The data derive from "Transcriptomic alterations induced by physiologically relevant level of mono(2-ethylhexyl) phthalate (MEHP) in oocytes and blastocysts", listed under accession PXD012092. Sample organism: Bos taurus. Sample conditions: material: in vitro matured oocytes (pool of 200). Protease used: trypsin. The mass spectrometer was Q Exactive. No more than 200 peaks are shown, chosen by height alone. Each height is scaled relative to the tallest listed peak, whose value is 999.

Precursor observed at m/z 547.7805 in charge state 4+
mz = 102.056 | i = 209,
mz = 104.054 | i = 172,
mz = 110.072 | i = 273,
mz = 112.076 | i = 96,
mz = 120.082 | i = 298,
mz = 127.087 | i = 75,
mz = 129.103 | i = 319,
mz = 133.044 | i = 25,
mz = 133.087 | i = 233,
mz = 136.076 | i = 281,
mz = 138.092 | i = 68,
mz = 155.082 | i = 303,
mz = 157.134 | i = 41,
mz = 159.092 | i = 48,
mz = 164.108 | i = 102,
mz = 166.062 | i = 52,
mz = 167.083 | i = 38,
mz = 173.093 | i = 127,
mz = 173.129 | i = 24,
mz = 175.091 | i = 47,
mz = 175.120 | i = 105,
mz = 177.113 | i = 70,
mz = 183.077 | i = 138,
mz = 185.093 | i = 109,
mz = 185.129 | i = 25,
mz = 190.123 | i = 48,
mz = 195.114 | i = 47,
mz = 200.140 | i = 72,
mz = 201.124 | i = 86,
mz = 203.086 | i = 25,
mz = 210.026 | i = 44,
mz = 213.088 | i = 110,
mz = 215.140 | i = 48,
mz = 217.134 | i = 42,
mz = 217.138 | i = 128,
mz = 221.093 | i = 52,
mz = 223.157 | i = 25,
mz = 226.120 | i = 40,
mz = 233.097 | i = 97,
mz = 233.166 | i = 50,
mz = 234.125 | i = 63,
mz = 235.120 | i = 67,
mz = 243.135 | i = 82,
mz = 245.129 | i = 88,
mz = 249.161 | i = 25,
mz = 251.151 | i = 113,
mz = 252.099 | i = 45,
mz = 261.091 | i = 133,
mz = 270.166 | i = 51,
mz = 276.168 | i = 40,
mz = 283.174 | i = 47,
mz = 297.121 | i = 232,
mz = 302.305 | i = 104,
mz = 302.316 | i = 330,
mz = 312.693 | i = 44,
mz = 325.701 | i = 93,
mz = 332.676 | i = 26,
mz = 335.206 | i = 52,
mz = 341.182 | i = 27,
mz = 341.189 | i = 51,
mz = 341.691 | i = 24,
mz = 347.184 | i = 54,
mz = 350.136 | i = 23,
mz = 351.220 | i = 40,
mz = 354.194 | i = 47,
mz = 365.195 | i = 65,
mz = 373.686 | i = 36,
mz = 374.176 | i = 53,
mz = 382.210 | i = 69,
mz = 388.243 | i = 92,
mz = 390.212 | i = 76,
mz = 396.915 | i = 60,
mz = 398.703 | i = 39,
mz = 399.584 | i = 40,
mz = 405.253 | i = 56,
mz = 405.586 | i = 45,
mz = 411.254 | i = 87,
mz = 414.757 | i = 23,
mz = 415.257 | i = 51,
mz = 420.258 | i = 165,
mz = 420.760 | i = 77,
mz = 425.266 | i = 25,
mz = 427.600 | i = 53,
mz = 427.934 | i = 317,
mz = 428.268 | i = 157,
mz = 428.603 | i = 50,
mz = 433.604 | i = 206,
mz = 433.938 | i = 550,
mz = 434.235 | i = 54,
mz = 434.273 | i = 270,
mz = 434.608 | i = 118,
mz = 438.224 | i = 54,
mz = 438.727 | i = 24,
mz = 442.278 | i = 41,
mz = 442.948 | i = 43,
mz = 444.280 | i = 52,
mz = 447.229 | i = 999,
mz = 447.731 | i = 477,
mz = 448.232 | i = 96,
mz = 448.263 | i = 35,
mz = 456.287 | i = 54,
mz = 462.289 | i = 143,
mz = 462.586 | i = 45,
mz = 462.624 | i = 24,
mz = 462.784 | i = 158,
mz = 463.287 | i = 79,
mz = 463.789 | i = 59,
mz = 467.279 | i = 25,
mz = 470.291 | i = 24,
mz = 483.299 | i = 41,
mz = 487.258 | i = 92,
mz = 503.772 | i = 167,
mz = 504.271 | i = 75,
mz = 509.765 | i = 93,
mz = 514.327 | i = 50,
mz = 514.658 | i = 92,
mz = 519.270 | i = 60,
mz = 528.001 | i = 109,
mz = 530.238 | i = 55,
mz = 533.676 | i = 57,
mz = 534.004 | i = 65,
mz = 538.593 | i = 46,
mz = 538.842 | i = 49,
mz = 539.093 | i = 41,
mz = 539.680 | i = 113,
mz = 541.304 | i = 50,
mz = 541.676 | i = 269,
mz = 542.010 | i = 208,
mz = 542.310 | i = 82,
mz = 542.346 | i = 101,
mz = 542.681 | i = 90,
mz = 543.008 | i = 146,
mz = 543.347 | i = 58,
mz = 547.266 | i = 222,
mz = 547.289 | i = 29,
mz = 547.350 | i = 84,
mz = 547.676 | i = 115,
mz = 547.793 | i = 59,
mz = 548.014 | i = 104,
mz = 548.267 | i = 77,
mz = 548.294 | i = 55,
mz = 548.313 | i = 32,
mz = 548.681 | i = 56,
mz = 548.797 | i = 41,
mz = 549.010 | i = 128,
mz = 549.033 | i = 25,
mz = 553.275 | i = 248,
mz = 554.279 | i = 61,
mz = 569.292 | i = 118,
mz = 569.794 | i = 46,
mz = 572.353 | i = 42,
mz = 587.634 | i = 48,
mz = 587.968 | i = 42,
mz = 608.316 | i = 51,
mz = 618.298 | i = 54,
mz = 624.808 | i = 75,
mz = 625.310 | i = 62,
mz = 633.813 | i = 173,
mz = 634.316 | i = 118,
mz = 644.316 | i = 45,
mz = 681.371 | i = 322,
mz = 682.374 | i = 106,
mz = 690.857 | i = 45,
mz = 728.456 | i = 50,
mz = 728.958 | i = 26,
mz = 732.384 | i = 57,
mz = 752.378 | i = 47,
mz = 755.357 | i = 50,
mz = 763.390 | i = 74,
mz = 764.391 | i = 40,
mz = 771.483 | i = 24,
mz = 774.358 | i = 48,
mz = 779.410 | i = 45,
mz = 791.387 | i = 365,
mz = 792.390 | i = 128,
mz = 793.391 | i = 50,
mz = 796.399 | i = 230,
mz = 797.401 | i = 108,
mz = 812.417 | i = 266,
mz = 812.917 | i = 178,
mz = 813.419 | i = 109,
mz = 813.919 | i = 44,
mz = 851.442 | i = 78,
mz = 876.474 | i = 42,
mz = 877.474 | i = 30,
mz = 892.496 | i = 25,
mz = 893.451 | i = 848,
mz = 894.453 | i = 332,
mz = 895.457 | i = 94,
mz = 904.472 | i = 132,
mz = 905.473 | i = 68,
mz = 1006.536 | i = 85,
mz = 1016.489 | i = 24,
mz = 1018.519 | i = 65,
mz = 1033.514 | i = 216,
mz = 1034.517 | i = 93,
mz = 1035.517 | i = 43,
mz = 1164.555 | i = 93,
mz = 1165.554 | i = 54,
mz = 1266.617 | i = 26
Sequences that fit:
1) EANIHPFIEMLPDKYNTR	confident, 99%
PTMs: none
Precursor mass error: +6.7 ppm
Precursor neutral mass: 2187.093 Da
Assigned peaks: [(175.120, "y1"), (276.168, "y2"), (390.212, "y3"), (553.275, "y4"), (681.371, "y5"), (341.189, "y5 2+"), (796.399, "y6"), (398.703, "y6 2+"), (893.451, "y7"), (447.229, "y7 2+"), (1006.536, "y8"), (503.772, "y8 2+"), (569.292, "y9 2+"), (1266.617, "y10"), (633.813, "y10 2+"), (812.417, "y13 2+"), (587.634, "y14 3+"), (332.676, "y5-NH3 2+"), (438.224, "y7-H2O 2+"), (624.808, "y10-H2O 2+"), (183.077, "b2-H2O"), (297.121, "b3-H2O"), (644.316, "b6-H2O"), (791.387, "b7-H2O"), (904.472, "b8-H2O"), (1033.514, "b9-H2O"), (1164.555, "b10-H2O"), (102.056, "a1"), (173.093, "a2"), (185.093, "internal-PD-CO"), (213.088, "internal-PD"), (215.140, "internal-IE-CO"), (217.134, "internal-PF-CO"), (223.157, "internal-IH-CO"), (233.097, "internal-EM-CO"), (235.120, "internal-HP"), (243.135, "internal-IE"), (245.129, "internal-PF"), (251.151, "internal-IH"), (261.091, "internal-EM"), (341.182, "internal-PDK"), (365.195, "internal-NIH"), (374.176, "internal-IEM"), (487.258, "internal-PFIE"), (618.298, "internal-PFIEM"), (104.054, "immonium M"), (110.072, "immonium H"), (120.082, "immonium F"), (136.076, "immonium Y"), (341.691, "y5 2+ M+1"), (438.727, "y7-H2O 2+ M+1"), (447.731, "y7 2+ M+1"), (448.232, "y7 2+ M+2"), (504.271, "y8 2+ M+1"), (554.279, "y4 M+1"), (569.794, "y9 2+ M+1"), (587.968, "y14 3+ M+1"), (625.310, "y10-H2O 2+ M+1"), (634.316, "y10 2+ M+1"), (682.374, "y5 M+1"), (792.390, "b7-H2O M+1"), (793.391, "b7-H2O M+2"), (797.401, "y6 M+1"), (812.917, "y13 2+ M+1"), (813.419, "y13 2+ M+2"), (813.919, "y13 2+ M+3"), (894.453, "y7 M+1"), (895.457, "y7 M+2"), (905.473, "b8-H2O M+1"), (1034.517, "b9-H2O M+1"), (1035.517, "b9-H2O M+2"), (1165.554, "b10-H2O M+1")]